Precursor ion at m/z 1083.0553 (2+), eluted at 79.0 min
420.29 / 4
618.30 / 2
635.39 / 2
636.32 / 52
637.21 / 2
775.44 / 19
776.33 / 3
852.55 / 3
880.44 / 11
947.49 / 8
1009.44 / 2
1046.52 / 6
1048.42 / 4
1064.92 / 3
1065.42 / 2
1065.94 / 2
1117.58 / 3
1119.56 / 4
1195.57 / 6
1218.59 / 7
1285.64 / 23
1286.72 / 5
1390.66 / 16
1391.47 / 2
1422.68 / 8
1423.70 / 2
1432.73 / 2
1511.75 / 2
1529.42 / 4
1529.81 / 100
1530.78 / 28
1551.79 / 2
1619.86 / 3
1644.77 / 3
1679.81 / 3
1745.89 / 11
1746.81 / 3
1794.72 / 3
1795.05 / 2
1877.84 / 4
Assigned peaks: 775.44 y(7) | 947.49 y(9) +GD | 1046.52 y(10) +V | 1117.58 y(11) +A | 1285.64 y(13) +PA | 1432.73 y(14) +F | 1529.81 y(15) +P | 1644.77 y(16) +D | 1745.89 y(17) +T | 420.29 b(1) +(tmtpro)-D | 636.32 b(3) +TD | 880.44 b(5) +PF | 1048.42 b(7) +PA | 1119.56 b(8) +A | 1218.59 b(9) +V | 1390.66 b(11) +GD | 1877.84 b(16) | 1511.75 y(15)-H2O | 618.30 b(3)-H2O | 852.55 a(5) | 637.21 b(3) 13C | 776.33 y(7) 13C | 1286.72 y(13) 13C | 1391.47 b(11) 13C | 1530.78 y(15) 13C | 1746.81 y(17) 13C
Candidates:
* (tmtpro)-DTDPFPAAVGDSGTLELR - confident, 99%
Chemical formula: C88[13C]7H150N22[15N]2O33
Theoretical neutral mass: 2164.0973 Da
Error: -0.6 ppm
Backbone bonds with an ion: 10 of 17
From protein: Putative secreted peptidase (KY5_2507c, A0A291Q7P9)
Location: 624-641
Neutral mass: 2164.096 Da
Stretches of unproven order: P6-A7, G10-D11, S12-E16, L17-R18

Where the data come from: The material is from Streptomyces formicae. The sample: material: whole-cell biomass; medium: SFM agar; time: 5 days growth. Digested with trypsin. Mass spectrometer Orbitrap Eclipse, fragmentation CID. Fragment masses are of low resolution, good to about 0.5 m/z.